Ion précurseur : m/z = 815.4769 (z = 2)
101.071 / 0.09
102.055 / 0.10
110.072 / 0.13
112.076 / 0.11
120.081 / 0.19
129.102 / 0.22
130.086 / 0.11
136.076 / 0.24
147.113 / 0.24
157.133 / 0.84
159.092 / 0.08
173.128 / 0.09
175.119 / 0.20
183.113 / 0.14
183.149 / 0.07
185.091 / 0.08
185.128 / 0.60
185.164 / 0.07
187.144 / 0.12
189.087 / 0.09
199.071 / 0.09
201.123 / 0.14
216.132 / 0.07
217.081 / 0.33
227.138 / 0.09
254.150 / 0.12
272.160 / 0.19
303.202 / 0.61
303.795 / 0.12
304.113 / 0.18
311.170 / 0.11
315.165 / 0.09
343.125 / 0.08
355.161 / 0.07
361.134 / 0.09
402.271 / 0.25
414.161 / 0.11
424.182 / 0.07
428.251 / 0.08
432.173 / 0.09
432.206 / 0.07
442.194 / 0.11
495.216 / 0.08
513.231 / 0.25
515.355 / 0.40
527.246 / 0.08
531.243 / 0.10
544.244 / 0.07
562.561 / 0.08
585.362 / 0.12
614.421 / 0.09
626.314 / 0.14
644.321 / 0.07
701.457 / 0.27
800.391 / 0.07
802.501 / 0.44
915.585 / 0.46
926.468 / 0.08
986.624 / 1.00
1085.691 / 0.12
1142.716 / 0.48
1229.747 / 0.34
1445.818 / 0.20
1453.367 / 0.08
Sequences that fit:
- AISESGVALTSVLVK(fo)K [0.90]
Formula: C72H128N18O24
Calculated mass: 1628.9349 Da
Mass error: +2.7 ppm
Intensity explained: 72%
Bonds covered: 14 of 15
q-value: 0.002
Fragment assignments: 986.624 (y(9)), 157.133 (a(2)), 303.202 (y(2)), 185.128 (b(2)), 1142.716 (y(11)), 915.585 (y(8)), 802.501 (y(7)), 515.355 (y(4)), 1229.747 (y(12)), 217.081 (internal-SE), 701.457 (y(6)), 402.271 (y(3)), 147.113 (y(1)), 129.102 (y(1)-H2O), 1445.818 (y(14)), 272.160 (b(3)), 304.113 (internal-SES), 201.123 (internal-IS), 183.113 (internal-IS-H2O), 626.314 (b(7)-H2O), 1085.691 (y(10)), 254.150 (b(3)-H2O), 130.086 (y(1)-NH3), 102.055 (imm. E), 199.071 (internal-SE-H2O), 315.165 (internal-SGVA), 189.087 (internal-TS), 614.421 (y(5)), 173.128 (internal-IS-CO), 361.134 (internal-SESG), 527.246 (b(6)-H2O), 644.321 (b(7))

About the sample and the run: In terms of species, the sample is from Homo sapiens. The sample: material: lung tissue, laser capture microdissected; clinical group: idiopathic pulmonary fibrosis. Proteins were cut into peptides with trypsin. Instrument: Q Exactive HF, HCD.